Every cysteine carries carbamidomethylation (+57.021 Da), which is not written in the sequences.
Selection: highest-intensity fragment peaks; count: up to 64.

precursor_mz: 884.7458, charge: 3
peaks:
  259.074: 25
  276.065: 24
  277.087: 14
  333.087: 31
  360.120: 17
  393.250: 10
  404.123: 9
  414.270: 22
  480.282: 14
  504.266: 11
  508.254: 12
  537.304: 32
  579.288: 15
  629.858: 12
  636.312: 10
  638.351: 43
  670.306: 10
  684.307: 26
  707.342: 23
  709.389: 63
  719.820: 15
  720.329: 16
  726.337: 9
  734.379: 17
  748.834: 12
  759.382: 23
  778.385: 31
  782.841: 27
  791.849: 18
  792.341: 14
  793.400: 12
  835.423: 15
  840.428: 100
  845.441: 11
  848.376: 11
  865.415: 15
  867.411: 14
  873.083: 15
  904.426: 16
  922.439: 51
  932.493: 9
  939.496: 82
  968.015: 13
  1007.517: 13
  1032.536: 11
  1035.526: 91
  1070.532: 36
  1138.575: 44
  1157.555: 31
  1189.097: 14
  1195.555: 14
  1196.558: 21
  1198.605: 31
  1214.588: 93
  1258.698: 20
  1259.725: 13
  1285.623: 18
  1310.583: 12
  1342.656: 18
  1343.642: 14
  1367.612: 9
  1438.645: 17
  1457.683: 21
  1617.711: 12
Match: DGVVHAGAASGICDGAGSMVMATGSFVK
Match probability: 99%
Alternative assignments: none close
Precursor mass error: +0.5 ppm
Cleavages seen: 21 of 27
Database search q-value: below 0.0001
Source protein: Beta-ketothiolase (bktB, Q1D003)
Location: 244-271
Peak identities:
276.07 internal-CD
333.09 internal-CDG
393.25 y3
404.12 internal-CDGA
480.28 y4
508.25 b5
537.30 y5
579.29 b6
636.31 b7
638.35 y6
684.31 b15^2
707.34 b8
709.39 y7
719.82 b16^2
720.33 y15-18^2
778.39 b9
782.84 b18-18^2
791.85 b18^2
840.43 y8
848.38 b19-18^2
865.42 b10
904.43 b11-18
922.44 b11
939.50 y9
1035.53 b12
1070.53 y10
1157.56 y11
1195.56 b13
1196.56 b13+i
1214.59 y12
1285.62 y13
1310.58 b14
1342.66 y14
1367.61 b15
1438.65 b16
1457.68 y15
1617.71 y16

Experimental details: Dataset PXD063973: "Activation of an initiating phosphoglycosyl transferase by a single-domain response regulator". Sample origin: Myxococcus xanthus DK 1622. Experimental condition: strain: DK1622 background; material: cells. Peptides were produced with trypsin as the protease. Run on Orbitrap Exploris 480, fragmented with HCD.